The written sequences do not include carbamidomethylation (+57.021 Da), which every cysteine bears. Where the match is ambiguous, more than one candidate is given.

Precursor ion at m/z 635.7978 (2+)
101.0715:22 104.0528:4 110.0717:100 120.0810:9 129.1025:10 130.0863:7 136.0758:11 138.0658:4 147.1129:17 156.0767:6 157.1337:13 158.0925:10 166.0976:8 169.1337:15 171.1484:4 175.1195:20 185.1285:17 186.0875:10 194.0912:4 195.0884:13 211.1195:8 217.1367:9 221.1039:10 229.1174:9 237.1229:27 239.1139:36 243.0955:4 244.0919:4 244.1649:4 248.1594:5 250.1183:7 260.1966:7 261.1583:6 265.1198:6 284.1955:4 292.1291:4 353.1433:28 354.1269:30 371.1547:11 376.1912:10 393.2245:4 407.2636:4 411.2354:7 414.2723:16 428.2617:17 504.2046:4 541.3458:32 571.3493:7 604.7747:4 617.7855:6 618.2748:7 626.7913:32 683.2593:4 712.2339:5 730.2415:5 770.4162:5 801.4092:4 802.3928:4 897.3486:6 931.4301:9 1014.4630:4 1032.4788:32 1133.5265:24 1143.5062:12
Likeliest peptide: HTTCN[Deamidated]DLPVGR
Reliability: 95%
Chemical formula: C51H83N17O19S; Monoisotopic mass: 1269.5772 Da; Precursor error: +3.0 ppm; Intensity explained: 46%; Bonds covered: 6 of 10; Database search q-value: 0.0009; From protein: Probable peroxiredoxin prdx-3 (prdx-3, Q21824); Position in protein: 167-177; Organism: Caenorhabditis elegans; Observed mass: 1269.581 Da; Stretches of unproven order: C4-D6, P8-G10
Peak annotations:
101.0715 22 ?
104.0528 4 ?
110.0717 100 Imm-H
120.0810 9 ?
129.1025 10 ?
130.0863 7 ?
136.0758 11 ?
138.0658 4 ?
147.1129 17 ?
156.0767 6 ?
157.1337 13 ?
158.0925 10 y_1-NH3
166.0976 8 ?
169.1337 15 ?
171.1484 4 ?
175.1195 20 y_1
185.1285 17 ?
186.0875 10 ?
194.0912 4 ?
195.0884 13 ?
211.1195 8 a_2
217.1367 9 ?
221.1039 10 b_2-H2O
229.1174 9 internal DL
237.1229 27 ?
239.1139 36 b_2
243.0955 4 ?
244.0919 4 ?
244.1649 4 ?
248.1594 5 ?
250.1183 7 ?
260.1966 7 ?
261.1583 6 ?
265.1198 6 ?
284.1955 4 ?
292.1291 4 ?
353.1433 28 ?
354.1269 30 ?
371.1547 11 ?
376.1912 10 ?
393.2245 4 ?
407.2636 4 ?
411.2354 7 y_4-NH3
414.2723 16 ?
428.2617 17 y_4
504.2046 4 ?
541.3458 32 y_5
571.3493 7 ?
604.7747 4 ?
617.7855 6 ?
618.2748 7 ?
626.7913 32 precursor-H2O++
683.2593 4 ?
712.2339 5 b_6-H2O
730.2415 5 b_6
770.4162 5 ?
801.4092 4 ?
802.3928 4 ?
897.3486 6 ?
931.4301 9 y_8
1014.4630 4 y_9-H2O
1032.4788 32 y_9
1133.5265 24 y_10
1143.5062 12 ?

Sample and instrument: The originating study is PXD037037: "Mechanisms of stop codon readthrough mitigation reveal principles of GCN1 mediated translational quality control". The study's record names Caenorhabditis elegans and Homo sapiens. The protease used was trypsin. Spectra from Q Exactive HF, fragmentation method HCD.